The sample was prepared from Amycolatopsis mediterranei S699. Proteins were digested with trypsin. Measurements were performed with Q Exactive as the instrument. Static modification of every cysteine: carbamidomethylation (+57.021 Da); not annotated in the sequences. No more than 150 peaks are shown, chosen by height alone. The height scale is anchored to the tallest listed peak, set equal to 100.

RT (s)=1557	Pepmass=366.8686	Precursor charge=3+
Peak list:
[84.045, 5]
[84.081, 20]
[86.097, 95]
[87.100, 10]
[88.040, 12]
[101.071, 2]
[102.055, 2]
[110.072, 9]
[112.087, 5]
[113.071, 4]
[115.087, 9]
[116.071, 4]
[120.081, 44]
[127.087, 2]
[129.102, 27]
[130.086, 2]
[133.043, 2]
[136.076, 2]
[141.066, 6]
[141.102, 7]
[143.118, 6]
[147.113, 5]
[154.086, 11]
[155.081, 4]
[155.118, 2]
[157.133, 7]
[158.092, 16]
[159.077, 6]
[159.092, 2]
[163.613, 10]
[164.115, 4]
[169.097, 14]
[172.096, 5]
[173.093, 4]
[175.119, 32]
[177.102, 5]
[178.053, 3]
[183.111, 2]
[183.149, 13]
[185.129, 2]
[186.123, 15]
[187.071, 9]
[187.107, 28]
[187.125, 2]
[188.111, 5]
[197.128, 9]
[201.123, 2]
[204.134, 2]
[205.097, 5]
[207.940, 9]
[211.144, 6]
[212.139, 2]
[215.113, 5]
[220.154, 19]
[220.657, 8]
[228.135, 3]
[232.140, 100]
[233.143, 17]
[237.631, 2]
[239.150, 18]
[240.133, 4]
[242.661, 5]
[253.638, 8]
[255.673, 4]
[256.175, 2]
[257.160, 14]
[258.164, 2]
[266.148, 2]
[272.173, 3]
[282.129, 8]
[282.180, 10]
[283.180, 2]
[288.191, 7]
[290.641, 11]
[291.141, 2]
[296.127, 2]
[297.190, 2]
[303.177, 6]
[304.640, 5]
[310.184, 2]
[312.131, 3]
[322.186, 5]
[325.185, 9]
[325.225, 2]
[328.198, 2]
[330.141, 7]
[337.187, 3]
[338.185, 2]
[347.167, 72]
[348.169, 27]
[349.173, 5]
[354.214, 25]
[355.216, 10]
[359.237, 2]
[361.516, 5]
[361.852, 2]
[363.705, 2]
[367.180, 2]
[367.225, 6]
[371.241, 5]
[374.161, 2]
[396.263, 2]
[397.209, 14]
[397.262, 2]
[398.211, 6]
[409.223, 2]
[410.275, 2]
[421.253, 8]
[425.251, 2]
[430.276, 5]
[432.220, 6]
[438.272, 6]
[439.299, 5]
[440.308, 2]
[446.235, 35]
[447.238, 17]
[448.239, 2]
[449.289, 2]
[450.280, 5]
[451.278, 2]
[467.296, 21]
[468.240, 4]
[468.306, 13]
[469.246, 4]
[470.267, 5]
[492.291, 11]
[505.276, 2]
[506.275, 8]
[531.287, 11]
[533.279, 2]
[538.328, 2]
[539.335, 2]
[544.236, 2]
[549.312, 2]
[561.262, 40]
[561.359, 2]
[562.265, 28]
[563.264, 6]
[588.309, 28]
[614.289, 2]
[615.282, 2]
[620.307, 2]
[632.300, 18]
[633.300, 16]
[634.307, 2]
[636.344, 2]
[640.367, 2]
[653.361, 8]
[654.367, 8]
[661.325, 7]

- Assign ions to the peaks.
  y1 +R = 175.12 | y2 +G = 232.14 | y3 +D = 347.17 | y4 +V = 446.24 | y5 +D = 561.26 | y6 +A = 632.30 | b2 +GK = 186.12 | b3 +A = 257.16 | b4 +P = 354.21 | b5 +I = 467.30 | b6 +A = 538.33 | b7 +D = 653.36 | y1-NH3 = 158.09 | y2-NH3 = 215.11 | y3-NH3 = 330.14 | y5-NH3 = 544.24 | y6-H2O = 614.29 | b2-NH3 = 169.10 | b3-H2O = 239.15 | b3-NH3 = 240.13 | b3-H2O++ = 120.08 | b4-NH3 = 337.19 | b5-H2O = 449.29 | a5 = 439.30 | internal-IA-CO = 157.13 | internal-AD-CO = 159.08 | internal-PI-CO = 183.15 | internal-IA = 185.13 | internal-AD = 187.07 | internal-PI = 211.14 | internal-API = 282.18 | internal-KAP = 297.19 | internal-PIAD = 397.21 | internal-KAPI = 410.28 | immonium K-NH3 = 84.08 | immonium L/I = 86.10 | immonium D = 88.04 | immonium R-NH3 = 112.09 | immonium L/I isotope = 87.10 | b2 isotope = 187.13 | y2 isotope = 233.14 | b3 isotope = 258.16 | y3 isotope = 348.17 | y3 2nd isotope = 349.17 | b4 isotope = 355.22 | internal-PIAD isotope = 398.21 | y4 isotope = 447.24 | y4 2nd isotope = 448.24 | y5 isotope = 562.27 | y5 2nd isotope = 563.26

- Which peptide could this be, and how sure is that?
  GKAPIADVDGR
P(correct): 99%

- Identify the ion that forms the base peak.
  m/z 232.140 represents y2, namely the last 2 residues (GR), charge 1+.

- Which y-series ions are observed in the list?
  y1, y2, y3, y4, y5 and y6.

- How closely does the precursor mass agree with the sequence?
  Expected m/z 366.8683; deviation +1.0 ppm.